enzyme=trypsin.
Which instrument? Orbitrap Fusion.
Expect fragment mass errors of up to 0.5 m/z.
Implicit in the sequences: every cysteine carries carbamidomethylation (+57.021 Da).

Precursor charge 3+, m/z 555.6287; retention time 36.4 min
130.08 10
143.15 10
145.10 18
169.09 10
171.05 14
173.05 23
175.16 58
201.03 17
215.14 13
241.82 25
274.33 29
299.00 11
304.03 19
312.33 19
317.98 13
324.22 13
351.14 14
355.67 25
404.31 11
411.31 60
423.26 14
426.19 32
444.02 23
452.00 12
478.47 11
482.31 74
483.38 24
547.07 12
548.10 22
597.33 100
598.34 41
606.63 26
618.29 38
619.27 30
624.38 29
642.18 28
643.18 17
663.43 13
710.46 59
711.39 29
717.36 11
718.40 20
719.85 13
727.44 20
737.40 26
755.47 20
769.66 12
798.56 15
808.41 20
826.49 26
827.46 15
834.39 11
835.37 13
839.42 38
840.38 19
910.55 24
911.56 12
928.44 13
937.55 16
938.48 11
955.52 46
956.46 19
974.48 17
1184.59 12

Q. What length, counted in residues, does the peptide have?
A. A total of 15 residues.

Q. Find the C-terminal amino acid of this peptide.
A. The residue is arginine (R).

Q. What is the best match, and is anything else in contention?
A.
* EGTRPTLAELDAHVR | 99%

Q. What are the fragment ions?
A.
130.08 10 ?
143.15 10 ?
145.10 18 ?
169.09 10 b2-H2O
171.05 14 ?
173.05 23 ?
175.16 58 y1
201.03 17 ?
215.14 13 ?
241.82 25 y4++
274.33 29 y2
299.00 11 ?
304.03 19 ?
312.33 19 ?
317.98 13 ?
324.22 13 ?
351.14 14 ?
355.67 25 ?
404.31 11 ?
411.31 60 y3
423.26 14 ?
426.19 32 b4-H2O
444.02 23 ?
452.00 12 ?
478.47 11 b9++
482.31 74 y4
483.38 24 y4 isotope
547.07 12 ?
548.10 22 ?
597.33 100 y5
598.34 41 y5 isotope
606.63 26 ?
618.29 38 ?
619.27 30 ?
624.38 29 b6-H2O
642.18 28 ?
643.18 17 ?
663.43 13 ?
710.46 59 y6
711.39 29 y6 isotope
717.36 11 ?
718.40 20 ?
719.85 13 ?
727.44 20 ?
737.40 26 ?
755.47 20 b7
769.66 12 ?
798.56 15 ?
808.41 20 ?
826.49 26 b8
827.46 15 b8 isotope
834.39 11 ?
835.37 13 ?
839.42 38 y7
840.38 19 y7 isotope
910.55 24 y8
911.56 12 y8 isotope
928.44 13 ?
937.55 16 b9-H2O
938.48 11 b9-H2O isotope
955.52 46 b9
956.46 19 b9 isotope
974.48 17 ?
1184.59 12 ?

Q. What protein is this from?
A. Medium/long-chain-fatty-acid--CoA/3-oxocholest-4-en-26-oate--CoA ligase (fadD19, A0R4Q2), residues 484 to 498.